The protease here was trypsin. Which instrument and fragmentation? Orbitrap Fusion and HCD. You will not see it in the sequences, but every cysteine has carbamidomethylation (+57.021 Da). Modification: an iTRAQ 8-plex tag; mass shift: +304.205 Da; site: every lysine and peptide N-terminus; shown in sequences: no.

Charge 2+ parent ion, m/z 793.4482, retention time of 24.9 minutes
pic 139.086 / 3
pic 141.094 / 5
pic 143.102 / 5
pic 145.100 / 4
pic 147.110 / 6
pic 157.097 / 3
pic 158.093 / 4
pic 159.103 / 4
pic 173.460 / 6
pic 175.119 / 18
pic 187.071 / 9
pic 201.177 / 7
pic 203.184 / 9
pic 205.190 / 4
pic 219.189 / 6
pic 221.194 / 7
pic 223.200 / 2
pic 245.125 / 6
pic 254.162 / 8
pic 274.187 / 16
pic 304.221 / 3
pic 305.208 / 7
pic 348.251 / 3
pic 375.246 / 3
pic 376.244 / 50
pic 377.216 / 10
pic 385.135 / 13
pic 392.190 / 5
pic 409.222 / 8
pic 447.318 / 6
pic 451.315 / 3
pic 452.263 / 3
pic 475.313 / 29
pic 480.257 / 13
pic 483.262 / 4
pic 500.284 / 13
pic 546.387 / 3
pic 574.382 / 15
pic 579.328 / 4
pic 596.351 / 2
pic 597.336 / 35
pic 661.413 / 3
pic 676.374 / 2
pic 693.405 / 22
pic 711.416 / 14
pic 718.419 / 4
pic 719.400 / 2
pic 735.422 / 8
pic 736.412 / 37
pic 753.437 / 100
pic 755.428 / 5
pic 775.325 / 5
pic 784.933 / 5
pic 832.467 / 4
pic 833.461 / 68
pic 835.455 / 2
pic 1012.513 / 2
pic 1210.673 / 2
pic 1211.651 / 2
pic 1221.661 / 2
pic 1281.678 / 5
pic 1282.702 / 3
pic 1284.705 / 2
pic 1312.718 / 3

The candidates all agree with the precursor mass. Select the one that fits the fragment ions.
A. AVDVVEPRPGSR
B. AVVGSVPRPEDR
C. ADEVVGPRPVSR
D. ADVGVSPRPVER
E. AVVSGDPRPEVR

Option E: AVVSGDPRPEVR.

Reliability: high, 99%
Explained peaks:
158.093	y1-17
175.119	y1
254.162	internal-PR
274.187	y2
348.251	a1
376.244	b1
377.216	y6^2+
447.318	a2
475.313	b2
480.257	internal-PRPE
483.262	y4-17
500.284	y4
546.387	a3
574.382	b3
661.413	b4
735.422	y6-18
736.412	y6-17
753.437	y6
784.933	parent-17^2+
833.461	b6
1012.513	y9
1210.673	y11
1312.718	b10